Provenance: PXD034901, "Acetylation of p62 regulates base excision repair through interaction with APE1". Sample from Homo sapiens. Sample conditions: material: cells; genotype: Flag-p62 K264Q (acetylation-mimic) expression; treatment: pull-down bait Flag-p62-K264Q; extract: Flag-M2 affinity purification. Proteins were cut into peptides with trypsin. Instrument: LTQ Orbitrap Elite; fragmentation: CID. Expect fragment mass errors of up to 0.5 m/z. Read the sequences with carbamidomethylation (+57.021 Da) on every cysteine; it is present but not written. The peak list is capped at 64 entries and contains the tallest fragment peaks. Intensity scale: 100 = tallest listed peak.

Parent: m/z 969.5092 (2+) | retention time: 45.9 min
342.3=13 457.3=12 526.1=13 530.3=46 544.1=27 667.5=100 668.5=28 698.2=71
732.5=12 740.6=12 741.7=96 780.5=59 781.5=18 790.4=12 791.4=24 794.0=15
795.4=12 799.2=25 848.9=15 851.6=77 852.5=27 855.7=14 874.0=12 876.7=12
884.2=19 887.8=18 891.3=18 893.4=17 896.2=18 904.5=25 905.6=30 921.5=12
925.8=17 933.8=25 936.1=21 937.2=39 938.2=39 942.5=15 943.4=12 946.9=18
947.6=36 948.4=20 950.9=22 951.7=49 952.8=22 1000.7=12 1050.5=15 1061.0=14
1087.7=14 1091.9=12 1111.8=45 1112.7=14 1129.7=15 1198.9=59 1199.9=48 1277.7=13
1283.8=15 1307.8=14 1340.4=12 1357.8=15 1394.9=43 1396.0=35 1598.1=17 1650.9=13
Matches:
  (+27.99)-EAIDSPVSFLALHNQIR (probable)
Formula: C86H136N24O27
Theoretical neutral mass: 1937.0007 Da
Mass error: +1.6 ppm
Organism: Homo sapiens
Order not fixed by the main ion series: P6-V7, F9-L10, N14-Q15, I16-R17
Identified fragments:
342.3=13[b3] 457.3=12[b4] 526.1=13[b5-H2O] 530.3=46[y4] 544.1=27[b5] 667.5=100[y5] 668.5=28[y5 13C] 698.2=71[y12²⁺]
732.5=12[?] 740.6=12[b7] 741.7=96[y13²⁺] 780.5=59[y6] 781.5=18[y6 13C] 790.4=12[?] 791.4=24[?] 794.0=15[?]
795.4=12[?] 799.2=25[y14²⁺] 848.9=15[?] 851.6=77[y7] 852.5=27[y7 13C] 855.7=14[y15²⁺] 874.0=12[?] 876.7=12[?]
884.2=19[?] 887.8=18[?] 891.3=18[y16²⁺] 893.4=17[?] 896.2=18[?] 904.5=25[?] 905.6=30[?] 921.5=12[?]
925.8=17[?] 933.8=25[?] 936.1=21[?] 937.2=39[?] 938.2=39[?] 942.5=15[?] 943.4=12[?] 946.9=18[?]
947.6=36[?] 948.4=20[?] 950.9=22[?] 951.7=49[?] 952.8=22[?] 1000.7=12[?] 1050.5=15[?] 1061.0=14[?]
1087.7=14[b10] 1091.9=12[?] 1111.8=45[y9] 1112.7=14[y9 13C] 1129.7=15[?] 1198.9=59[y10] 1199.9=48[y10 13C] 1277.7=13[?]
1283.8=15[?] 1307.8=14[?] 1340.4=12[?] 1357.8=15[?] 1394.9=43[y12] 1396.0=35[y12 13C] 1598.1=17[?] 1650.9=13[b15]